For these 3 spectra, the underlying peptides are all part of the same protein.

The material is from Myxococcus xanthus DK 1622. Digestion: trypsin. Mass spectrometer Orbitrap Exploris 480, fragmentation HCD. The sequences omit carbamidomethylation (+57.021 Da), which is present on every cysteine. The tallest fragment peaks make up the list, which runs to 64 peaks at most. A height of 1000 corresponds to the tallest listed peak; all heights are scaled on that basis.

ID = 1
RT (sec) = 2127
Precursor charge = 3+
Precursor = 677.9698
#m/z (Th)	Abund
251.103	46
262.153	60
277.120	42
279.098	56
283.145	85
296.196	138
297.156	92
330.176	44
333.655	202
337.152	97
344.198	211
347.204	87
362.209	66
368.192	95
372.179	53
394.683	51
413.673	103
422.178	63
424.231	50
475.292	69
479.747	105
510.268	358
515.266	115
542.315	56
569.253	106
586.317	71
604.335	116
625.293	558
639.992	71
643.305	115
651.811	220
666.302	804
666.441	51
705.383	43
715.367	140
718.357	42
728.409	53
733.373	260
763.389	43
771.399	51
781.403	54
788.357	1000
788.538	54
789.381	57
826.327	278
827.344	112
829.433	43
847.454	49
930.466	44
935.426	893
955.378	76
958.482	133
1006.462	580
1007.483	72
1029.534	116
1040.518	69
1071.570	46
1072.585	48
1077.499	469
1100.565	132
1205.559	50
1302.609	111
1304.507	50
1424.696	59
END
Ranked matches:
#1 VTIVEWSDFECPFCSR (prob. 0.99)
Assignments:
262.153 → y2
296.196 → b3-H2O
333.655 → y5^2+
413.673 → y6^2+
422.178 → y3
542.315 → b5
569.253 → y4
666.302 → y5
728.409 → b6
826.327 → y6
930.466 → b8
955.378 → y7
1304.507 → y10

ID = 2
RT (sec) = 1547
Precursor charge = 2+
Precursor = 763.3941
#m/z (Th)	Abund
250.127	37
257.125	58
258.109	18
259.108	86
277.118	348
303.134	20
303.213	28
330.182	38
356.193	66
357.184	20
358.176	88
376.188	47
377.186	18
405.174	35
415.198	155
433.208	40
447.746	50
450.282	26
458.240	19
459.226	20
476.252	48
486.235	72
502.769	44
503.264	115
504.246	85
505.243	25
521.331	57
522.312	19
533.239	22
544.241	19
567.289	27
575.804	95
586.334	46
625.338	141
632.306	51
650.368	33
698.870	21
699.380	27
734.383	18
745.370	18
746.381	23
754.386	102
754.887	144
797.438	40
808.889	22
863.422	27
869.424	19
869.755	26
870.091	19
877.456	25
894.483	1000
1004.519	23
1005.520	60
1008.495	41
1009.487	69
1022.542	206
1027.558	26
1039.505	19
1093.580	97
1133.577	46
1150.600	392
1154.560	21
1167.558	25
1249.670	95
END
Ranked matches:
#1 EFVGAQPFEAFKR (prob. 0.99)
Assignments:
257.125 → internal GAQ
259.108 → b2-H2O
277.118 → b2
303.213 → y2
356.193 → internal VGAQ
358.176 → b3-H2O
376.188 → b3
415.198 → b4-H2O
433.208 → b4
447.746 → y7^2+
450.282 → y3
476.252 → a5
486.235 → b5-H2O
502.769 → y8-H2O^2+
503.264 → y8-NH3^2+
504.246 → b5
567.289 → y10-NH3^2+
575.804 → y10^2+
625.338 → y11^2+
632.306 → b6
650.368 → y5
698.870 → y12^2+
754.386 → prec-H2O^2+
754.887 → prec-NH3^2+
797.438 → y6
877.456 → y7-NH3
894.483 → y7
1005.520 → y8-NH3
1022.542 → y8
1093.580 → y9
1133.577 → y10-NH3
1150.600 → y10
1249.670 → y11

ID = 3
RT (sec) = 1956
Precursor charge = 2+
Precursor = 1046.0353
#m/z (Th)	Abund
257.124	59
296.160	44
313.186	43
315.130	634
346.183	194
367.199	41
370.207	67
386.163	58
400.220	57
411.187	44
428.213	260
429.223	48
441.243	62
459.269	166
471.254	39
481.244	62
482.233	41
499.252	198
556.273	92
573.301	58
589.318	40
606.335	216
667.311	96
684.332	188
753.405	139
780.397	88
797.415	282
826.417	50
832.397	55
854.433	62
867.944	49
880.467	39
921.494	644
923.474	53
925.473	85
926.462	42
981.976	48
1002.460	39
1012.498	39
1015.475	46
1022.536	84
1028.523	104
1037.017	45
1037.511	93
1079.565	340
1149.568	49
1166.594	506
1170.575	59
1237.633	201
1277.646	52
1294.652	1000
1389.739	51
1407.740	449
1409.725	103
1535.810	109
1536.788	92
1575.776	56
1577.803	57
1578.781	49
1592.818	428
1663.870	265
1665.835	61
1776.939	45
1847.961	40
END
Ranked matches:
#1 DQALAGQLGASGTPAFFINGR (prob. 0.99)
Assignments:
257.124 → internal AGQ
313.186 → internal QAL
315.130 → b3
346.183 → y3
370.207 → internal LAGQ
400.220 → a4
411.187 → b4-NH3
428.213 → b4
459.269 → y4
471.254 → a5
481.244 → b5-H2O
499.252 → b5
556.273 → b6
606.335 → y5
667.311 → b7-NH3
684.332 → b7
753.405 → y6
797.415 → b8
854.433 → b9
880.467 → y18-NH3^2+
921.494 → y8
925.473 → b10
1012.498 → b11
1022.536 → y9
1079.565 → y10
1149.568 → y11-NH3
1166.594 → y11
1170.575 → b13
1237.633 → y12
1294.652 → y13
1389.739 → y14-H2O
1407.740 → y14
1535.810 → y15
1592.818 → y16
1776.939 → y18
1847.961 → y19

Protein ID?
DSBA-like thioredoxin domain protein (MXAN_3206, Q1D7G6).

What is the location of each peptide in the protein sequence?
DQALAGQLGASGTPAFFINGR (79-99), VTIVEWSDFECPFCSR (178-193), EFVGAQPFEAFKR (310-322).

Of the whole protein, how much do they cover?
Of the 551 residues in the protein, the peptides cover 50, or 9%.